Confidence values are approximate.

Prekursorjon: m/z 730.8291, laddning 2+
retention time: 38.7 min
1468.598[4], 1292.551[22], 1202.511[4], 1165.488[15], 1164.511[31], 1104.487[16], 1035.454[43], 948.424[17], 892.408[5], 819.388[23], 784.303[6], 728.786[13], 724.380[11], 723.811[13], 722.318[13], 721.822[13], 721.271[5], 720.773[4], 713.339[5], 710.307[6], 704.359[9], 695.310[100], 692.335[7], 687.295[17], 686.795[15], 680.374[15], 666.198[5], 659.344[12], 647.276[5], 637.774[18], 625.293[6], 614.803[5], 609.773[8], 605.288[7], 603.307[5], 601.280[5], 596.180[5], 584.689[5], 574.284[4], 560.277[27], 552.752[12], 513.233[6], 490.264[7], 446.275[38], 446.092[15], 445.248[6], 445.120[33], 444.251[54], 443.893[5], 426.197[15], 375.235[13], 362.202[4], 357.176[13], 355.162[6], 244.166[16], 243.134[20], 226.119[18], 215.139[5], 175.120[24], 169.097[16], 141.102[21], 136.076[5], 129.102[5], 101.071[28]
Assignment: APQESEDVDDVTR - secure
Precursor mass error: +0.7 ppm
Share of listed intensity explained: 52%
Bond coverage: 11 of 12
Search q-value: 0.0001
Organism: Rattus norvegicus
Residues the ladder does not order: V11-T12
Marked peaks:
1468.598[4] unassigned, 1292.551[22] y11+, 1202.511[4] unassigned, 1165.488[15] unassigned, 1164.511[31] y10+, 1104.487[16] unassigned, 1035.454[43] y9+, 948.424[17] y8+, 892.408[5] unassigned, 819.388[23] y7+, 784.303[6] unassigned, 728.786[13] unassigned, 724.380[11] unassigned, 723.811[13] unassigned, 722.318[13] p-NH3++, 721.822[13] p-H2O++, 721.271[5] unassigned, 720.773[4] unassigned, 713.339[5] unassigned, 710.307[6] unassigned, 704.359[9] y6+, 695.310[100] y12++, 692.335[7] unassigned, 687.295[17] y12-NH3++ iso1, 686.795[15] y12-NH3++, 680.374[15] unassigned, 666.198[5] unassigned, 659.344[12] unassigned, 647.276[5] unassigned, 637.774[18] y11-H2O++, 625.293[6] unassigned, 614.803[5] unassigned, 609.773[8] unassigned, 605.288[7] y5+, 603.307[5] unassigned, 601.280[5] unassigned, 596.180[5] unassigned, 584.689[5] unassigned, 574.284[4] unassigned, 560.277[27] unassigned, 552.752[12] unassigned, 513.233[6] b5+, 490.264[7] y4+, 446.275[38] unassigned, 446.092[15] unassigned, 445.248[6] unassigned, 445.120[33] unassigned, 444.251[54] unassigned, 443.893[5] unassigned, 426.197[15] b4+, 375.235[13] y3+, 362.202[4] unassigned, 357.176[13] unassigned, 355.162[6] internal PQE, 244.166[16] unassigned, 243.134[20] unassigned, 226.119[18] internal PQ, 215.139[5] unassigned, 175.120[24] y1+, 169.097[16] b2+, 141.102[21] a2+, 136.076[5] unassigned, 129.102[5] unassigned, 101.071[28] immonium Q

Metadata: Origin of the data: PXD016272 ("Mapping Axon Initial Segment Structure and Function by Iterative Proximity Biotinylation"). Sample source (organism): Rattus norvegicus. Experimental condition: strain: Sprague-Dawley; material: primary hippocampal neurons; extract: streptavidin pull-down of biotinylated proteins. Proteolytic enzyme: trypsin. MS/MS fragmentation: HCD.